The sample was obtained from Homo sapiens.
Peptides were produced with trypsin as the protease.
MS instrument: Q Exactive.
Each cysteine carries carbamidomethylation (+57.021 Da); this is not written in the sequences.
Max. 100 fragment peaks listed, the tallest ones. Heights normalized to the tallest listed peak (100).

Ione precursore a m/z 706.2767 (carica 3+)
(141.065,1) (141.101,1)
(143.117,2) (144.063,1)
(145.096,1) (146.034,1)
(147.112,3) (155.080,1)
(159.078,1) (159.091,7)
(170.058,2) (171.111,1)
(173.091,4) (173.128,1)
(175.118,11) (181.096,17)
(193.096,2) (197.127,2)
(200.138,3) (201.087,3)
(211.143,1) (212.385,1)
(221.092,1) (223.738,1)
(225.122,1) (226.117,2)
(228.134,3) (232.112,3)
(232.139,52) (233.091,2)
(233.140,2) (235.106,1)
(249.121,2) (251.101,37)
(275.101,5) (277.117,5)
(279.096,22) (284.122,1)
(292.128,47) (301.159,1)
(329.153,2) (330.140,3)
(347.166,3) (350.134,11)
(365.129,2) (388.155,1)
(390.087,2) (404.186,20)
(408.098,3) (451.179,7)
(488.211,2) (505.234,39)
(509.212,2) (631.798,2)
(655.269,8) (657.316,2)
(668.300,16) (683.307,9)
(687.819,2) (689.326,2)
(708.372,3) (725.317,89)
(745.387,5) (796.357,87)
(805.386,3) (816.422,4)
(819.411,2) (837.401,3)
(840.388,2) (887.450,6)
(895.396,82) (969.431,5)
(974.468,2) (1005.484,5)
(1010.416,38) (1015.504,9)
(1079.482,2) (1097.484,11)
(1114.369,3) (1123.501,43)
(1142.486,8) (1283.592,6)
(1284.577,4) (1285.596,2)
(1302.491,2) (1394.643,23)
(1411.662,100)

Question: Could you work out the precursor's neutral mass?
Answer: 2115.808 Da, obtained as 3 × (m/z − 1.00728).

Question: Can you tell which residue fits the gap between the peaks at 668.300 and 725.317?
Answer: The difference is 57.017, which corresponds to glycine (G), residue mass 57.021.

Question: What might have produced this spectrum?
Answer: DYATGFCCSCVAGYTGN[Deamidated]GR
Reliability: secure

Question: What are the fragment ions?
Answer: 725.32 = y7 | 796.36 = y8 | 232.14 = y2 | 292.13 = int(AGY) | 505.23 = y5 | 251.10 = a2 | 279.10 = b2 | 404.19 = y4 | 668.30 = y6 | 175.12 = y1 | 350.13 = b3 | 655.27 = b6 | 1142.49 = y11 | 451.18 = b4 | 173.09 = int(AT) | 347.17 = y3 | 408.10 = int(CCS) | 228.13 = int(VAG) | 330.14 = y3-NH3 | 365.13 = int(GFC) | 329.15 = y3-H2O | 193.10 = int(GY-CO) | 143.12 = int(VA-CO) | 390.09 = int(CCS-H2O) | 488.21 = y5-NH3 | 235.11 = int(YA) | 171.11 = int(VA) | 221.09 = int(GY) | 145.10 = int(AT-CO) | 155.08 = int(AT-H2O)